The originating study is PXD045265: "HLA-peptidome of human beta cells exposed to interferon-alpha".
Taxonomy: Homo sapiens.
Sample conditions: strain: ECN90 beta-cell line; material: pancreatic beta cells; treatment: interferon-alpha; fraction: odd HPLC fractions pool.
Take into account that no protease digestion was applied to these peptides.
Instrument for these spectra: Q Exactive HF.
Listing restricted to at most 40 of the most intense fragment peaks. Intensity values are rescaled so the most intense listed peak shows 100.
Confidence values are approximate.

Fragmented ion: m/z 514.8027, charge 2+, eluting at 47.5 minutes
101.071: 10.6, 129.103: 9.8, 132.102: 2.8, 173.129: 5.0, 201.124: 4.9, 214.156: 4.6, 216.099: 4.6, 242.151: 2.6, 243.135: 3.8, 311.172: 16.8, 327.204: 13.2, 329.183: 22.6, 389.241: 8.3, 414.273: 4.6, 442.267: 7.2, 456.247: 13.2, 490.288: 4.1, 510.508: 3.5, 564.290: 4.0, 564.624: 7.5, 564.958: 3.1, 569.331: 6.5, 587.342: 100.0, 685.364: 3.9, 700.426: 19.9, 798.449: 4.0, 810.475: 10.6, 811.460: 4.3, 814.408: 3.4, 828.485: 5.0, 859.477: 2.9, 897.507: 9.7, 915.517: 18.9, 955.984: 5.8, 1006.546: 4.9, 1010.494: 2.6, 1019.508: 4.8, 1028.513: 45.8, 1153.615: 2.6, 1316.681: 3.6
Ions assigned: 132.102 is y1; 389.241 is y3; 490.288 is y4; 587.342 is y5; 700.426 is y6; 828.485 is y7; 915.517 is y8; 201.124 is b2; 329.183 is b3; 442.267 is b4; 897.507 is b8; 243.135 is y2-H2O; 569.331 is y5-H2O; 810.475 is y7-H2O; 811.460 is y7-NH3; 311.172 is b3-H2O; 173.129 is a2; 414.273 is a4; 214.156 is int(QI-CO); 216.099 is int(SQ); 242.151 is int(QI); 327.204 is int(PTK); 456.247 is int(PTKE); 101.071 is Q immonium
Putative IDs:
1) LSQIPTKEL	99%
Chemical formula: C46H81N11O15; Precursor error: -0.5 ppm; Share of listed intensity explained: 73%; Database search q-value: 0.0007